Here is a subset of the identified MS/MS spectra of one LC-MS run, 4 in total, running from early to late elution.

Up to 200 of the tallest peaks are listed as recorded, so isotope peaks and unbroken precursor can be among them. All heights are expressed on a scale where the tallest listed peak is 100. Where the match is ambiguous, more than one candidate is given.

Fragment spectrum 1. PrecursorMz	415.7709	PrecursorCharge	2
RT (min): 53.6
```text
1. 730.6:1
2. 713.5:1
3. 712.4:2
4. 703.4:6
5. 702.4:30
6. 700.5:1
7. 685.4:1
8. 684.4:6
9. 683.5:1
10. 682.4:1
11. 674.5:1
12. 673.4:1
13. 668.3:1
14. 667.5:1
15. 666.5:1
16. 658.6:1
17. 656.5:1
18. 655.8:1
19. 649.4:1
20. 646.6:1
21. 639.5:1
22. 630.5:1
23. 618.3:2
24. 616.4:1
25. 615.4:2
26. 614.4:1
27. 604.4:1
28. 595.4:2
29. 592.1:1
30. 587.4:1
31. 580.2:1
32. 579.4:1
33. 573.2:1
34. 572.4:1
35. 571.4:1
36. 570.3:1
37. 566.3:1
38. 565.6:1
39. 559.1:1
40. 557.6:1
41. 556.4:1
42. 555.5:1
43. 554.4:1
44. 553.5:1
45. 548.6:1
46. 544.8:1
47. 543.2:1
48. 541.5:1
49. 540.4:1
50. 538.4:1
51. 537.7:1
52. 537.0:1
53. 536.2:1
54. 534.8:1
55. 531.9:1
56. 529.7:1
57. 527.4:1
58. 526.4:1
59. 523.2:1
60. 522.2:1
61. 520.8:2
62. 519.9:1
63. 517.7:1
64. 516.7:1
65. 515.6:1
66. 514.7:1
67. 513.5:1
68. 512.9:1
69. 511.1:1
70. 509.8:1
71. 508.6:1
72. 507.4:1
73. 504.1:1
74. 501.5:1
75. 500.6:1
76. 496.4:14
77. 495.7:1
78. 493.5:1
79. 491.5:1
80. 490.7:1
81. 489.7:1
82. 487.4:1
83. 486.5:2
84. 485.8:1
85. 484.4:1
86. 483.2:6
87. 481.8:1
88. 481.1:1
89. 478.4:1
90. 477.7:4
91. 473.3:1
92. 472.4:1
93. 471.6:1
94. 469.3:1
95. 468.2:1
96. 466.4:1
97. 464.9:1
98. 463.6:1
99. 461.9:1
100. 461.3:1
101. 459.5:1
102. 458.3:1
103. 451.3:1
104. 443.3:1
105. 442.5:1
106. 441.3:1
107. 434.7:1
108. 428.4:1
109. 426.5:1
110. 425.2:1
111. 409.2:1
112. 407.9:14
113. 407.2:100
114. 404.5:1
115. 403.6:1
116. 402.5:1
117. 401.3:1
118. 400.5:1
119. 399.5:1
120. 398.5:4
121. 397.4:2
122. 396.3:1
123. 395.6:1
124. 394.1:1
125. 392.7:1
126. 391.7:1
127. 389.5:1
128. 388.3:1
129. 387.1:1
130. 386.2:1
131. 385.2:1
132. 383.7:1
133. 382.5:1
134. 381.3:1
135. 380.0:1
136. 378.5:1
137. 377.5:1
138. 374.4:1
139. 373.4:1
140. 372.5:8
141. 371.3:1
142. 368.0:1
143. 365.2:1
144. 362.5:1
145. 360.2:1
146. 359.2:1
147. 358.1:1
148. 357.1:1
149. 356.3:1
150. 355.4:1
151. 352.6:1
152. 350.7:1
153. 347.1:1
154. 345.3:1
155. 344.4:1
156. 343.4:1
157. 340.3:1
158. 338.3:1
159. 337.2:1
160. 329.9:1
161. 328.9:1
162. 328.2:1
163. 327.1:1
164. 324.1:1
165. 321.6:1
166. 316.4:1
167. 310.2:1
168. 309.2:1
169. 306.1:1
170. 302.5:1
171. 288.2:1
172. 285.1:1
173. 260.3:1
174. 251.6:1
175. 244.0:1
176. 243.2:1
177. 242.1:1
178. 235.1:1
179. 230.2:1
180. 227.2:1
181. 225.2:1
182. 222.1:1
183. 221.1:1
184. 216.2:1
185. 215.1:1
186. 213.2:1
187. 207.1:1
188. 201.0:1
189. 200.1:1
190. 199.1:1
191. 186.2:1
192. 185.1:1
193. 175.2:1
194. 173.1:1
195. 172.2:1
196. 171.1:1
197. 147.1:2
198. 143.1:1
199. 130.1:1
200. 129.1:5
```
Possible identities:
1. KSELLLK, 98%
Bonds covered: 3 of 6
Marked peaks: 407.2 -> precursor-18^2+; 702.4 -> y6; 703.4 -> y6 M+1; 129.1 -> y1-18; 615.4 -> y5; 147.1 -> y1; 616.4 -> y5 M+1

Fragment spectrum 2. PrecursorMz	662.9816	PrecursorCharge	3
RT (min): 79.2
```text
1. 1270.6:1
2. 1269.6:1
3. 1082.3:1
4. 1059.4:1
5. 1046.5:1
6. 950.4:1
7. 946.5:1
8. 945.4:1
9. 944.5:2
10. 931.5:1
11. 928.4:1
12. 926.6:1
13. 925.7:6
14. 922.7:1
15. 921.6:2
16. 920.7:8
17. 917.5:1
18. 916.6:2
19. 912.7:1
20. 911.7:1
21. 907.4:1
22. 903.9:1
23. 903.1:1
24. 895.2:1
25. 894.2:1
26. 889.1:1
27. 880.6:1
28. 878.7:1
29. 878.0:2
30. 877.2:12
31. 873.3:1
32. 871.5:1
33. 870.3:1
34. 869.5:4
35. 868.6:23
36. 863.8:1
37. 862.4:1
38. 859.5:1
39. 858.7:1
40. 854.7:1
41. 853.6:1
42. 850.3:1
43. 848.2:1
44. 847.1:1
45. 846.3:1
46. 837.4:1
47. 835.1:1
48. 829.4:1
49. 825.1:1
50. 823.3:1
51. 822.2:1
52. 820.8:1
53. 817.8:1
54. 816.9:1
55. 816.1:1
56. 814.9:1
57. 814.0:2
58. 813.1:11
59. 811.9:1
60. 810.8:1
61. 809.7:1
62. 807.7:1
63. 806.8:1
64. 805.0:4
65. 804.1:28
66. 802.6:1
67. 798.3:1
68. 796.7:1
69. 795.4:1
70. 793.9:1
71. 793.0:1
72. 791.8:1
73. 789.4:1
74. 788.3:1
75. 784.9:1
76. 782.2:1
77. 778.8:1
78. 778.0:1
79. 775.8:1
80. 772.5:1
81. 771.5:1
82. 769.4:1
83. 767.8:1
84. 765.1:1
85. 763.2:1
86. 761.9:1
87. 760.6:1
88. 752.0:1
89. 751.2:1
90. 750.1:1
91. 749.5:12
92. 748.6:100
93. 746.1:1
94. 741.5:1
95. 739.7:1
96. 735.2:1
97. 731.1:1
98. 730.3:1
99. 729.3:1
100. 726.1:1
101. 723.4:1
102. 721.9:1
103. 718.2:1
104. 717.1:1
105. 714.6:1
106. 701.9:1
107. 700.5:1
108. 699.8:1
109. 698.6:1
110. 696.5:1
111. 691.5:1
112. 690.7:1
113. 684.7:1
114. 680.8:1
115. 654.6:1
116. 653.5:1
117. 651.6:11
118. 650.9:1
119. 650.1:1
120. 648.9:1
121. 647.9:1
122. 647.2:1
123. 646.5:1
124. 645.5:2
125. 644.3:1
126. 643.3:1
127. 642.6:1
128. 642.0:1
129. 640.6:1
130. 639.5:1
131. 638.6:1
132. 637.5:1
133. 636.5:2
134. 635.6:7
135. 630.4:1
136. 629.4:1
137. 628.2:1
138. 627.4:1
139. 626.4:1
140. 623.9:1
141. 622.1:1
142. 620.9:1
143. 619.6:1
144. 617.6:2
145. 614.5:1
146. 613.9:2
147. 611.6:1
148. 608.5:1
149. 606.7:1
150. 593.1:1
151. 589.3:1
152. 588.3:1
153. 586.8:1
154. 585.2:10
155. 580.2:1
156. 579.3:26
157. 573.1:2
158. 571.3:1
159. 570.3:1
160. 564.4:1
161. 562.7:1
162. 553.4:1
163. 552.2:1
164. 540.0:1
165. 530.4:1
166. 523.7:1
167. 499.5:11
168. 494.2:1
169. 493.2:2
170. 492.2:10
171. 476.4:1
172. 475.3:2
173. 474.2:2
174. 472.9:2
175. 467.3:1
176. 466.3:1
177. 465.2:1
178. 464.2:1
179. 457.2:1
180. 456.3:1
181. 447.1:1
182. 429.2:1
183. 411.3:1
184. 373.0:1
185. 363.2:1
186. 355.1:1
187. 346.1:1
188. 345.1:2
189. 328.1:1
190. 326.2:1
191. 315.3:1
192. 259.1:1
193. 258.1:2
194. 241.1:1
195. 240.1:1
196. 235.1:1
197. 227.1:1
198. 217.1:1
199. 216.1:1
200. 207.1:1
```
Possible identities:
1. FSQEPEPIDWEYYRK, 90%
Bonds covered: 5 of 14
Marked peaks: 748.6 -> y11^2+; 804.1 -> y12-18^2+; 579.3 -> y13-18^3+ or y13-17^3+; 877.2 -> y13^2+; 499.5 -> y11^3+; 813.1 -> y12^2+; 492.2 -> b4; 585.2 -> y13^3+; 920.7 -> y14^2+ or b14^2+; 635.6 -> y9^2+; 472.9 -> y6^2+; 345.1 -> b3-18; 493.2 -> b4 M+1

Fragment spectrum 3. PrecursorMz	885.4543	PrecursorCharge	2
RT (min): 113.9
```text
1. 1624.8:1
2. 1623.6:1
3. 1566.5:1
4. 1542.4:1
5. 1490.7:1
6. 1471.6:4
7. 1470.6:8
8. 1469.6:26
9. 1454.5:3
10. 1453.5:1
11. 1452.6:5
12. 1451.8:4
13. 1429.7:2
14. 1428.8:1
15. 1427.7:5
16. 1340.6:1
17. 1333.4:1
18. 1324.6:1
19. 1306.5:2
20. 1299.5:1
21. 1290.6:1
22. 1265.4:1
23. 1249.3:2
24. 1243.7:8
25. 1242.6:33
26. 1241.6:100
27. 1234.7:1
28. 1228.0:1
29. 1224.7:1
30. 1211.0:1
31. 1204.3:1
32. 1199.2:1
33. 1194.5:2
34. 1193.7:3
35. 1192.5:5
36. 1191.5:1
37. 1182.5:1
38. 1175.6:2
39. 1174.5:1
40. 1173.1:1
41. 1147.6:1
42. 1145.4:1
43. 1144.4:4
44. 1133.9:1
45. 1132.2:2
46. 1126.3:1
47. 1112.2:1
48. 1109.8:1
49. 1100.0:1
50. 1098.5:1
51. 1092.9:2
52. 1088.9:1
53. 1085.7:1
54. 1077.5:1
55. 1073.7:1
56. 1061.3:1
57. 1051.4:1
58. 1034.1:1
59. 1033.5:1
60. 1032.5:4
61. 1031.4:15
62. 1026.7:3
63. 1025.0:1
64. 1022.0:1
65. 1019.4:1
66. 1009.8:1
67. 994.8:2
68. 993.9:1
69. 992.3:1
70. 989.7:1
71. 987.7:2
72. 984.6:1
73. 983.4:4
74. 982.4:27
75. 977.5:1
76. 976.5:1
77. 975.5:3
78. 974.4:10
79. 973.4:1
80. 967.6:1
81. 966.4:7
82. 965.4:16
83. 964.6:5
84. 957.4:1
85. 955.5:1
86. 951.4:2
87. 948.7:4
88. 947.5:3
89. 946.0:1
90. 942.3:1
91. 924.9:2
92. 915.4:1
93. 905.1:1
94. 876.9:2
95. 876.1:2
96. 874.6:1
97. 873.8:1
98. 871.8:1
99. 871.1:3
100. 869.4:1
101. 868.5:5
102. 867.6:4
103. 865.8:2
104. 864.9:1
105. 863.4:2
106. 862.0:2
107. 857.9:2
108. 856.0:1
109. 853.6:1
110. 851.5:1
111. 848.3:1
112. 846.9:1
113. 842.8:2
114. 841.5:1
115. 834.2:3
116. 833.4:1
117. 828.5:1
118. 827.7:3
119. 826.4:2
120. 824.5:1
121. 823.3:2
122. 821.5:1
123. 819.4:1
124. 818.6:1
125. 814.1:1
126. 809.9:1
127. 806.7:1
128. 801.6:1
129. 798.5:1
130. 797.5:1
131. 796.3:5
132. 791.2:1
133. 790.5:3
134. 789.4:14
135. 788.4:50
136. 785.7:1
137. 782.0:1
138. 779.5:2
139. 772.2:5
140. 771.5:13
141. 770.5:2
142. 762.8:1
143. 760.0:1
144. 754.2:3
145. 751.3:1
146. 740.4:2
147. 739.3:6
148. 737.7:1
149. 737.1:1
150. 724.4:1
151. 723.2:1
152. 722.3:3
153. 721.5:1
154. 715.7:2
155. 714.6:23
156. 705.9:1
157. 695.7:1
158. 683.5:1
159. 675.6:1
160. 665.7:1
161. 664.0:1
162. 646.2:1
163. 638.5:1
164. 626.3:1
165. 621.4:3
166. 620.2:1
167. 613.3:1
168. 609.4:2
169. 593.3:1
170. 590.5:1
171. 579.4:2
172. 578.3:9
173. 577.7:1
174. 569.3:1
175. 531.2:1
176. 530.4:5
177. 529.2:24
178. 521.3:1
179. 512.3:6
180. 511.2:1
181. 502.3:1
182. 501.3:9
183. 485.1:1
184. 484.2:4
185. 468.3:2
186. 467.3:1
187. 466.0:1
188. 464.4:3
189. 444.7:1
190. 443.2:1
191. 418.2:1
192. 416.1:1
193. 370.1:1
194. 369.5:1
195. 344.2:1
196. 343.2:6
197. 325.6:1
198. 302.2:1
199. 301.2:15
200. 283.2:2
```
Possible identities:
1. DINWPLGWPIGGYPGK, 99%
Bonds covered: 10 of 15
Marked peaks: 1241.6 -> y12; 788.4 -> y8; 1242.6 -> y12 M+1; 982.4 -> b8; 1469.6 -> b13; 529.2 -> b4; 714.6 -> y13^2+; 965.4 -> b8-17; 301.2 -> y3; 1031.4 -> y10; 789.4 -> y8 M+1; 771.5 -> y14^2+; 974.4 -> y9; 578.3 -> y6; 501.3 -> a4; 1470.6 -> b13 M+1; 966.4 -> b8-17 M+1; 343.2 -> b3; 739.3 -> b6; 530.4 -> b4 M+1; 796.3 -> b7; 1452.6 -> b13-17; 1427.7 -> y13; 1192.5 -> b10; 1032.5 -> y10 M+1; 1144.4 -> y11; 983.4 -> b8 M+1; 722.3 -> b6-17; 621.4 -> y12^2+; 1193.7 -> b10 M+1; 975.5 -> y9 M+1; 740.4 -> b6 M+1; 1306.5 -> b12; 770.5 -> y8-18; 579.4 -> y6 M+1; 1175.6 -> b10-17; 1453.5 -> b13-17 M+1; 1145.4 -> y11 M+1; 1428.8 -> y13 M+1; 797.5 -> b7 M+1; 723.2 -> b6-17 M+1

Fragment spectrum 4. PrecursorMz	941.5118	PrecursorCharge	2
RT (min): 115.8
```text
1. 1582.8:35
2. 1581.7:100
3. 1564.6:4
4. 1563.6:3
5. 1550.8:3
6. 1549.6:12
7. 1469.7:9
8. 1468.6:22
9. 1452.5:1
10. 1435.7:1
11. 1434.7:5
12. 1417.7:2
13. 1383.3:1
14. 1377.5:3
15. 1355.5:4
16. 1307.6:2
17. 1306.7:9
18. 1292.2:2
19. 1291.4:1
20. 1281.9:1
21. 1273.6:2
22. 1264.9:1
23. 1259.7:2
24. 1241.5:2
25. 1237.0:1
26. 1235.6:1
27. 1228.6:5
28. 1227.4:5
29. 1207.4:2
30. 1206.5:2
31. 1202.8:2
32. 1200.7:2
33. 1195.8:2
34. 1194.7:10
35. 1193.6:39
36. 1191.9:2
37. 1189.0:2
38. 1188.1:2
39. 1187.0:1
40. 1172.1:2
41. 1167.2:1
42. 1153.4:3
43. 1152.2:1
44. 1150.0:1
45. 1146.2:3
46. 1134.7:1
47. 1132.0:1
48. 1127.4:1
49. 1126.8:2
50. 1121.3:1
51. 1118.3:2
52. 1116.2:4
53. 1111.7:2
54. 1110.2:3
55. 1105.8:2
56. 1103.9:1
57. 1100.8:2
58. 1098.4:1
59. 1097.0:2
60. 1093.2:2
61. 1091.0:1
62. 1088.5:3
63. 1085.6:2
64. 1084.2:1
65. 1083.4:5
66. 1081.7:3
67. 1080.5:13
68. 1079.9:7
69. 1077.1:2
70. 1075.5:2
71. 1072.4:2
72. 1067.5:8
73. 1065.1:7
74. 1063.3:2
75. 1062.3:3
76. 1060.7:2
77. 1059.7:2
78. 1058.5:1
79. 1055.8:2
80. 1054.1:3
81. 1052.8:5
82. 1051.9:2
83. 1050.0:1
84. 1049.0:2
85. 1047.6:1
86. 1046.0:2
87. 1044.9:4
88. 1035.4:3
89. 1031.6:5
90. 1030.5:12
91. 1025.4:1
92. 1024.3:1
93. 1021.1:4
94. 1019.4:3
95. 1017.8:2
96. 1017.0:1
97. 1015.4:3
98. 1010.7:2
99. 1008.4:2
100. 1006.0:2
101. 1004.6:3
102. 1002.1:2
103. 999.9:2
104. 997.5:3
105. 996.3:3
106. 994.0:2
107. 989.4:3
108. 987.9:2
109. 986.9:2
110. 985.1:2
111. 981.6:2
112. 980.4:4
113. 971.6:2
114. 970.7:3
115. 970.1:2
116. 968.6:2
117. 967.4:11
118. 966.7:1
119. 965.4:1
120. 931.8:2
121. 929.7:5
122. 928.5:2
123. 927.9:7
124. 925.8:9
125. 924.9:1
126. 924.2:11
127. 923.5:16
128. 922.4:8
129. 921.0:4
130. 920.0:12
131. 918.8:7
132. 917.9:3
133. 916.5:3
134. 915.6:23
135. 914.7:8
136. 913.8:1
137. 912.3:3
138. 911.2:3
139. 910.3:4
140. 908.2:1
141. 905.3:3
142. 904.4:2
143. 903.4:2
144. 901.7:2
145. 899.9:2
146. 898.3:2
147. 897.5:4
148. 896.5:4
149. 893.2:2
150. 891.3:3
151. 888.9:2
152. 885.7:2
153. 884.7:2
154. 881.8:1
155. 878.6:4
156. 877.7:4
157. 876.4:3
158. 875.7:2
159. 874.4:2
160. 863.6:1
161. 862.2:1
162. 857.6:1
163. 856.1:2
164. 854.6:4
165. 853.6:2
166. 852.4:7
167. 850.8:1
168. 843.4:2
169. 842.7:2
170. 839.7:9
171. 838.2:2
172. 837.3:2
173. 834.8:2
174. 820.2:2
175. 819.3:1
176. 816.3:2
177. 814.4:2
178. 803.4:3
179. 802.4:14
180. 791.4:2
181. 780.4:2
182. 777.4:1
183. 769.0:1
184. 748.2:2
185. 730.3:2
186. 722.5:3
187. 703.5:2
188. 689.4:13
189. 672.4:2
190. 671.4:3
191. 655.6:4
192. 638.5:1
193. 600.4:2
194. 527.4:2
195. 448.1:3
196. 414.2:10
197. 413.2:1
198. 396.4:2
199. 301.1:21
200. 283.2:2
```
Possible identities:
1. GFKDQIYDIFQLLPGK, 99%
Bonds covered: 10 of 15
Marked peaks: 1581.7 -> b13; 1193.6 -> y10; 1582.8 -> b13 M+1; 915.6 -> y8; 1468.6 -> b12; 301.1 -> y3; 802.4 -> y7; 689.4 -> b6; 1080.5 -> b9; 1549.6 -> y13; 1030.5 -> y9; 967.4 -> b8; 1194.7 -> y10 M+1; 414.2 -> y4; 839.7 -> y14^2+ or b14^2+; 1469.7 -> b12 M+1; 1306.7 -> y11; 852.4 -> b7; 1434.7 -> y12; 1031.6 -> y9 M+1; 897.5 -> y8-18; 1355.5 -> b11; 803.4 -> y7 M+1; 1081.7 -> b9 M+1; 448.1 -> b4; 1550.8 -> y13 M+1; 916.5 -> y8 M+1; 527.4 -> y5; 1307.6 -> y11 M+1; 1435.7 -> y12 M+1

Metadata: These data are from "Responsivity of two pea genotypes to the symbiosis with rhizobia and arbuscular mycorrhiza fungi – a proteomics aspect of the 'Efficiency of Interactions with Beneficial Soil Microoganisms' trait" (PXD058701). Source species: Lathyrus oleraceus. Recorded for this sample: strain: k-3358 (low responsive); material: root; treatment: non-inoculated control; time: 4 weeks growth; medium: non-sterile soil. Peptides were generated by digestion with trypsin. Instrument = LTQ Orbitrap; fragmentation = CID. MS2 resolution: low (0.5 m/z tolerance).